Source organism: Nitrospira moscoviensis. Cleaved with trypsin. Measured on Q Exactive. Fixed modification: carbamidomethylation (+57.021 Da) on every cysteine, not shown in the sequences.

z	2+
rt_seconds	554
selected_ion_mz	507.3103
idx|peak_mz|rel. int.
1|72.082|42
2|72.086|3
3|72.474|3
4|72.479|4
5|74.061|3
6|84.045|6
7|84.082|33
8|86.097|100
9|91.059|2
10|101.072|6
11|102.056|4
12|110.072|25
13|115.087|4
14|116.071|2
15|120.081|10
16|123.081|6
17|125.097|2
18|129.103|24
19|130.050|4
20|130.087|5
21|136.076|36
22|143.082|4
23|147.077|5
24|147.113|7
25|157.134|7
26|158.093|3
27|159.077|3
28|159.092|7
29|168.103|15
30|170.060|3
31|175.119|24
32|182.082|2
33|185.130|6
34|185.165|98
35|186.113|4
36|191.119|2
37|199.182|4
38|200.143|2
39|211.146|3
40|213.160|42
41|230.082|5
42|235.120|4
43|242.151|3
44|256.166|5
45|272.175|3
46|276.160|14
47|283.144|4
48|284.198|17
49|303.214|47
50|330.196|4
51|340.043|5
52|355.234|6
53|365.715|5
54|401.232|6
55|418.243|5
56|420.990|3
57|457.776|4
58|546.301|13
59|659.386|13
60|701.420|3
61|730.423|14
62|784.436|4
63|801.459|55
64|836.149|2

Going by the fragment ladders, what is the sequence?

The precursor's neutral mass is 1012.606 Da, given m/z 507.3103 and charge 2+.

Start at 19.018 (water plus a proton) and follow the y series from the C-terminus:
y1 175.119: +156.101 = R
y2 303.214: +128.095 = K
y3 418.243: +115.029 = D
y4 546.301: +128.058 = Q
y5 659.386: +113.085 = L/I
y6 730.423: +71.037 = A
y7 801.459: +71.036 = A
Interval from the last y ion to the full peptide (MH+): 212.15 = a gap that fits L/I + V (order open)

The b ions, taken from the N-terminus, build up from a proton (1.007):
b2 213.160: +212.153 = a gap that fits L/I + V (order open)
b3 284.198: +71.038 = A
b4 355.234: +71.036 = A

Together the steps give [212.153 Da]AALQDKR, with each open stretch written as its mass. L = Leu or Ile.

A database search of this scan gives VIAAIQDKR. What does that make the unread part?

The gap of 212.153 is VI, calculated 212.152.
Calculated mass 1012.603 Da; observed 1012.606 Da.

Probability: 99%
Matched peaks: 72.082 (V immonium) | 84.045 (Q-NH3 immonium) | 84.082 (K-NH3 immonium) | 86.097 (L/I immonium) | 101.072 (Q immonium) | 115.087 (int AA-CO) | 143.082 (int AA) | 157.134 (int IA-CO) | 158.093 (y1-NH3) | 175.119 (y1) | 185.130 (int IA) | 185.165 (a2) | 213.160 (b2) | 242.151 (int IQ) | 256.166 (int IAA) | 284.198 (b3) | 303.214 (y2) | 330.196 (y5²⁺) | 355.234 (b4) | 365.715 (y6²⁺) | 401.232 (y7²⁺) | 418.243 (y3) | 457.776 (y8²⁺) | 546.301 (y4) | 659.386 (y5) | 730.423 (y6) | 784.436 (y7-NH3) | 801.459 (y7)